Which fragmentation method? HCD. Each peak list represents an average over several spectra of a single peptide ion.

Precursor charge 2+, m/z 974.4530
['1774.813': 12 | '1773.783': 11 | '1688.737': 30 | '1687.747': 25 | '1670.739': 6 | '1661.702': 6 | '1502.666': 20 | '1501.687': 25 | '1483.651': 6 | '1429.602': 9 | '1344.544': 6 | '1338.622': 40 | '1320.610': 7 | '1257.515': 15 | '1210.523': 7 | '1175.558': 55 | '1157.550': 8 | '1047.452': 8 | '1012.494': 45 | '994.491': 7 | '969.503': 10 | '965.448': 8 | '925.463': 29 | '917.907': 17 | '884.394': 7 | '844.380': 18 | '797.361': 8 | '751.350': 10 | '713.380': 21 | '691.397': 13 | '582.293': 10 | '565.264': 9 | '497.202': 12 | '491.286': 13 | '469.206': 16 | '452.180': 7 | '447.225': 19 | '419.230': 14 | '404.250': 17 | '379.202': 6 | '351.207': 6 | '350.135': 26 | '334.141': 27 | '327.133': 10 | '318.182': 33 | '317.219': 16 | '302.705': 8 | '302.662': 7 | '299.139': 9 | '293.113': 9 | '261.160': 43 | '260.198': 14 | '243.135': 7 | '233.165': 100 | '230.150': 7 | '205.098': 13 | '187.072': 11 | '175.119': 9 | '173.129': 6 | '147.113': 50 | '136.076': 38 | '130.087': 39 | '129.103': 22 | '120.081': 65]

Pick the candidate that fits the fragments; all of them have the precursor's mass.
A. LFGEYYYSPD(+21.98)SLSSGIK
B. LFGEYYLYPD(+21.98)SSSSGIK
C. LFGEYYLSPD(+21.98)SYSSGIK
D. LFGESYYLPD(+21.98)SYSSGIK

Answer: A (LFGEYYYSPD(+21.98)SLSSGIK). The b and y ions that match come to 20 for A, 16 for B, 16 for C and 14 for D.

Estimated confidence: 99%
Fragment assignments:
120.081	imm(F)
129.103	y1-H2O
130.087	y1-NH3
136.076	imm(Y)
147.113	y1
187.072	int GE
205.098	int FG
233.165	a2
260.198	y2
261.160	b2
293.113	int EY
299.139	int YY-CO
317.219	y3
318.182	b3
327.133	int YY
334.141	int FGE
350.135	int GEY
404.250	y4
419.230	a4
447.225	b4
491.286	y5
497.202	int FGEY
691.397	y7
751.350	y13^2+
844.380	y15^2+
917.907	y16^2+
925.463	y9
965.448	precursor-H2O^2+
994.491	y10-H2O
1012.494	y10
1157.550	y11-H2O
1175.558	y11
1257.515	b10
1320.610	y12-H2O
1338.622	y12
1344.544	b11
1501.687	y13
1502.666	y13 isotope
1687.747	y15
1688.737	y15 isotope